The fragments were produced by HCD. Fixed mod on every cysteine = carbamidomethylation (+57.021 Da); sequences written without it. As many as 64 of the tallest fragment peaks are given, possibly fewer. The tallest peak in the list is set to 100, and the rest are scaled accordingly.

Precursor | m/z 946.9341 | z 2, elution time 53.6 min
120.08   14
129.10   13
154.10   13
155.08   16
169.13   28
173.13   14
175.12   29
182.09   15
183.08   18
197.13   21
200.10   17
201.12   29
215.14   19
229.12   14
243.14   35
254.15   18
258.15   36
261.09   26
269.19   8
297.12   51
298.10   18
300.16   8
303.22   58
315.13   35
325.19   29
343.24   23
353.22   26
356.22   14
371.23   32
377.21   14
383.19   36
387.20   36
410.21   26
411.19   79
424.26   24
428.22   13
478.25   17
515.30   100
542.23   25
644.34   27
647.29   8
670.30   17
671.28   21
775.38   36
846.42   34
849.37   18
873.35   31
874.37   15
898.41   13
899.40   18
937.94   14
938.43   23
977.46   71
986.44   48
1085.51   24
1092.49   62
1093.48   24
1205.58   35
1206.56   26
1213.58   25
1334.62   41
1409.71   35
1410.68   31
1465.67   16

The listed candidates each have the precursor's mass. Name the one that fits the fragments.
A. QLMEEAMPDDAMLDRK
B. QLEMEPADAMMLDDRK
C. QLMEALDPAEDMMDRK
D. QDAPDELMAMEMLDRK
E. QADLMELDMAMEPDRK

E.

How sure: 99%
Explained peaks:
129.10 → y1-H2O
182.09 → b2-H2O
183.08 → b2-NH3
200.10 → b2
201.12 → internal-DL-CO
215.14 → internal-EL-CO
229.12 → internal-DL
243.14 → internal-EL
261.09 → internal-ME
297.12 → b3-H2O
298.10 → b3-NH3
300.16 → internal-ADL
303.22 → y2
315.13 → b3
410.21 → b4-H2O
411.19 → b4-NH3
428.22 → b4
515.30 → y4
542.23 → b5-NH3
644.34 → y5
670.30 → b6-H2O
671.28 → b6-NH3
775.38 → y6
846.42 → y7
898.41 → b8-H2O
899.40 → b8-NH3
937.94 → parent-H2O 2+
938.43 → parent-NH3 2+
977.46 → y8
1092.49 → y9
1205.58 → y10
1334.62 → y11
1465.67 → y12